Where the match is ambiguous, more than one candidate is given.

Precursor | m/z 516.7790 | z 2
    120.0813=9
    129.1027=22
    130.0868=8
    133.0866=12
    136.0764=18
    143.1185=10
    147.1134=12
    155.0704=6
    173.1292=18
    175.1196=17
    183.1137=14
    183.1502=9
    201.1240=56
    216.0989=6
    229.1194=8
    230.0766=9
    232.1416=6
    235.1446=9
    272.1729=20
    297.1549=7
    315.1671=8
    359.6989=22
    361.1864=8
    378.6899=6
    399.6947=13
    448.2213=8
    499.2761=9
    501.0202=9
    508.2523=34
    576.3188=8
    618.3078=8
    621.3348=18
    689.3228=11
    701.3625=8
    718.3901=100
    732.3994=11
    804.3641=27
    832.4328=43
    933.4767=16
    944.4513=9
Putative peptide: VTNPLFE[Carbamidomethyl]R - likely
Fragment matches: F immonium = 120.0813, a2 = 173.1292, y1 = 175.1196, b2-H2O = 183.1137, b2 = 201.1240, internal TN = 216.0989, b3-H2O = 297.1549, b3 = 315.1671, y5 2+ = 359.6989, y2 = 361.1864, y3 = 508.2523, y4 = 621.3348, y5-NH3 = 701.3625, y5 = 718.3901, y6 = 832.4328, y7 = 933.4767

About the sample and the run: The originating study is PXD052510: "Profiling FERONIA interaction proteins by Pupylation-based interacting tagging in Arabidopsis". This one is from Arabidopsis thaliana. Sample conditions: strain: Col-0; extract: anti-FLAG immunoprecipitation of pupylated proteins. Enzyme: trypsin. The spectra come from Orbitrap Fusion Lumos, and fragmentation was by HCD.